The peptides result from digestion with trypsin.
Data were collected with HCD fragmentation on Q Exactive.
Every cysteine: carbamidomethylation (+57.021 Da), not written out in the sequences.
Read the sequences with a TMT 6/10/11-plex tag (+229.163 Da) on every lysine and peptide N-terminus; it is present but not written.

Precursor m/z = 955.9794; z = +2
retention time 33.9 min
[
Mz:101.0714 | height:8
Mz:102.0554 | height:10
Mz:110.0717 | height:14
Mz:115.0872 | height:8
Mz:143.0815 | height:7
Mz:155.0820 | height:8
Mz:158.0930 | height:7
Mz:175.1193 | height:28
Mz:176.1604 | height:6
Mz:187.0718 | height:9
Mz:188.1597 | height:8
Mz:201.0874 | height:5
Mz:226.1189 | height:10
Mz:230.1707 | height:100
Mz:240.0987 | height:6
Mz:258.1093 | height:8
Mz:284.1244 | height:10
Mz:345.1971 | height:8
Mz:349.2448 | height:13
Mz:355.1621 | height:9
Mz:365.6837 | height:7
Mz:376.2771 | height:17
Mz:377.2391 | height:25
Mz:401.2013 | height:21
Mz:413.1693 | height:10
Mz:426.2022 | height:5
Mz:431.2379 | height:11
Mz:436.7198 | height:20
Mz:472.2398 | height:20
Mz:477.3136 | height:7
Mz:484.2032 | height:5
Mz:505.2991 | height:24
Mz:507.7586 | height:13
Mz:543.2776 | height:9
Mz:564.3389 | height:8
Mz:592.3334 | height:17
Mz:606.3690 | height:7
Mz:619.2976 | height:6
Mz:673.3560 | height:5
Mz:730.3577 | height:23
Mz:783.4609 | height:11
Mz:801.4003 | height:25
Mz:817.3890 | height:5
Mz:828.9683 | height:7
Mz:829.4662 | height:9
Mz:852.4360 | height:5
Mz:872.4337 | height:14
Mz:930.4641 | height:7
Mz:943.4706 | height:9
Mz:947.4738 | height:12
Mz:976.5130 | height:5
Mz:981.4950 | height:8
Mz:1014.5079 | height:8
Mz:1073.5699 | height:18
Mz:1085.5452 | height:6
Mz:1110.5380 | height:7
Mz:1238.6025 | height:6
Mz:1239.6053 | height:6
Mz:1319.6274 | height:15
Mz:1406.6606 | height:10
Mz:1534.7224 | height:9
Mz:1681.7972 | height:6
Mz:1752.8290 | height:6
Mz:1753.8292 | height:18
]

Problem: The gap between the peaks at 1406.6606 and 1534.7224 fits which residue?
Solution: The match is glutamine (Q): gap 128.0618, residue mass 128.0586.

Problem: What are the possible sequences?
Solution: FQSPYEEQLEQQR
Confidence: secure
Next best: n/a

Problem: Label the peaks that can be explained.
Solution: [(175.1193, "y1"), (431.2379, "y3"), (673.3560, "y5"), (930.4641, "y7"), (1319.6274, "y10"), (1406.6606, "y11"), (1534.7224, "y12"), (377.2391, "b1"), (505.2991, "b2"), (592.3334, "b3"), (852.4360, "b5"), (981.4950, "b6"), (1110.5380, "b7"), (1238.6025, "b8"), (158.0930, "y1-NH3"), (349.2448, "a1"), (564.3389, "a3"), (947.4738, "precursor-NH3²⁺"), (101.0714, "Q immonium"), (102.0554, "E immonium"), (230.1707, "whole tag"), (1239.6053, "b8+i")]

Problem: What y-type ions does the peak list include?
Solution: y1, y3, y5, y7, y10, y11 and y12.

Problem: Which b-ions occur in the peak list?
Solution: b1, b2, b3, b5, b6, b7 and b8.

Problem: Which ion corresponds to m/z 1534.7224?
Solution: The ion at m/z 1534.7224 is y12, corresponding to the last 12 residues (QSPYEEQLEQQR), charge 1+.

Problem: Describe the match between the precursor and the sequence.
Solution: +3.6 ppm, based on a calculated m/z of 955.9759.